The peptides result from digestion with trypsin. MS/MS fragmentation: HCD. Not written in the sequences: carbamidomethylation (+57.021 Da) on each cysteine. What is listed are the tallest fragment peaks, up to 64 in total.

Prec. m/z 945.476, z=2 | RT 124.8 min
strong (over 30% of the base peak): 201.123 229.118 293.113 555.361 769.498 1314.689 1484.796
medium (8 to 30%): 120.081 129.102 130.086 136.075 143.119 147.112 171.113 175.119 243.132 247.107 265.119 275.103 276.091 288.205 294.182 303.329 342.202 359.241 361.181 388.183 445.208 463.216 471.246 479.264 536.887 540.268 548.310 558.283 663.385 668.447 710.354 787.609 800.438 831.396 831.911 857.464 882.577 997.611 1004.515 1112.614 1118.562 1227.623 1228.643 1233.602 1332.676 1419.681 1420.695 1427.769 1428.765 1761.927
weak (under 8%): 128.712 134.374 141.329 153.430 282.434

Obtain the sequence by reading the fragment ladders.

The precursor ion at m/z 945.476 carries charge 2+, so its neutral mass is 1888.937 Da.

y series read C-terminus first; origin at water plus a proton (19.018):
y1 147.112: +128.094 = K
y2 294.182: +147.070 = F
y4 479.264: +185.082 = possibly A + N, or G + Q (order not shown)
y6 663.385: +184.121 = possibly A + L/I (order not shown)
y7 800.438: +137.053 = H
y8 857.464: +57.026 = G
y9 1004.515: +147.051 = F
y10 1118.562: +114.047 = N
y11 1233.602: +115.040 = D
y12 1332.676: +99.074 = V
MH+ - last y ion: 557.27 = an unassigned stretch

b series, N-terminal end first, starting from the mass of a proton (1.007):
b2 229.118: +228.111 = possibly D + L/I, or E + V, or M + P (order not shown)
b3 342.202: +113.084 = L/I
b4 471.246: +129.044 = E
b5 558.283: +87.037 = S

The steps fix <228.111>LESVDNFGH<184.121><185.082>FK, where a mass stands for residues that they leave open. Any L could be I.

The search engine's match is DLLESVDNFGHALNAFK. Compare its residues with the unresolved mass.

Gap 228.111 -> DL (228.111)
Gap 184.121 -> AL (184.121)
Gap 185.082 -> NA (185.080)
Peptide mass: 1888.932 Da (calculated).

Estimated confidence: almost certain, 99%
Peaks accounted for: {"immonium F": 120.081, "y1-H2O": 129.102, "y1-NH3": 130.086, "y1": 147.112, "a2": 201.123, "b2": 229.118, "y2": 294.182, "b3": 342.202, "b4": 471.246, "y4": 479.264, "b5-H2O": 540.268, "b5": 558.283, "y6": 663.385, "y13²⁺": 710.354, "y7": 800.438, "y8": 857.464, "y9": 1004.515, "y10": 1118.562, "y11": 1233.602, "y12": 1332.676, "y13": 1419.681}